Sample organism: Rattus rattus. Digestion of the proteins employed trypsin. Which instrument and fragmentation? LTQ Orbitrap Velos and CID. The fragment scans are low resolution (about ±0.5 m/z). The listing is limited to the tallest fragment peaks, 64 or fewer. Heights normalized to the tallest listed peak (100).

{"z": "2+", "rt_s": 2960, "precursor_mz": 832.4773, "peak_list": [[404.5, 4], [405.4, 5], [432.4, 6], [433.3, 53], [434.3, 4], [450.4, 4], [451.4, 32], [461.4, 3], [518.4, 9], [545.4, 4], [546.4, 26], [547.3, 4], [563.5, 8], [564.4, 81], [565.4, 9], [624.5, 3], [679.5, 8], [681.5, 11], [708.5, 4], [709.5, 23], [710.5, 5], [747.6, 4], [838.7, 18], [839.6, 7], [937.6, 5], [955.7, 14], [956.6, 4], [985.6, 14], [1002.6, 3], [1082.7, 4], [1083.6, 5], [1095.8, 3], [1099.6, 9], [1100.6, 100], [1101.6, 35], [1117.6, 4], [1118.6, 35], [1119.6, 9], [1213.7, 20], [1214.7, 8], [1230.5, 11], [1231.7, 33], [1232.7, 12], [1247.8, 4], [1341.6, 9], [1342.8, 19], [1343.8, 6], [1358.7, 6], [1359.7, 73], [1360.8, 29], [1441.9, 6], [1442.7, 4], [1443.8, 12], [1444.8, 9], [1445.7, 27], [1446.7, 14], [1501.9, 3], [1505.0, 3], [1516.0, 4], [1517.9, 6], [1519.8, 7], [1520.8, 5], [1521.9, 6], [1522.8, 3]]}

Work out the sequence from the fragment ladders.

Precursor m/z = 832.4773, charge = 2+, neutral mass = 1662.940 Da.

The y series is read from the C-terminus and starts from water plus a proton (19.018):
y1 451.4: +432.4 = K(+304.21)
y2 564.4: +113.0 = L/I
y3 679.5: +115.1 = D
y5 955.7: +276.2 = perhaps E + F, or E + M(+15.99), or L/I + Y (order unknown)
y6 1118.6: +162.9 = Y
y7 1231.7: +113.1 = L/I
Last y -> MH+ (whole peptide): 432.2 = Q with the terminal +304.21

b ions read from the N-terminal end; the starting point is a proton (1.007):
b1 433.3: +432.3 = Q with the terminal +304.21
b2 546.4: +113.1 = L/I
b3 709.5: +163.1 = Y
b5 985.6: +276.1 = perhaps E + F, or E + M(+15.99), or L/I + Y (order unknown)
b6 1100.6: +115.0 = D
b7 1213.7: +113.1 = L/I
Final b -> MH+ less water: 432.2 = K(+304.21)

These steps get as far as (+304.21)-QLY(276.1 Da)DLK(+304.21), leaving the gaps open. Each L may be isoleucine.

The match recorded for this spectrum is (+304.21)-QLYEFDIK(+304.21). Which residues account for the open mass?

The gap of 276.1 is EF, calculated 276.111.
Peptide mass: 1662.944 Da (calculated).

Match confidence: 99%
Assignments: b1 (433.3); y1 (451.4); a2 (518.4); b2 (546.4); y2 (564.4); y2 isotope (565.4); y3 (679.5); a3 (681.5); b3 (709.5); b3 isotope (710.5); y5-H2O (937.6); y5 (955.7); y5 isotope (956.6); b5 (985.6); b6-H2O (1082.7); b6-NH3 (1083.6); b6 (1100.6); b6 isotope (1101.6); y6 (1118.6); y6 isotope (1119.6); b7 (1213.7); y7 (1231.7); y7 isotope (1232.7)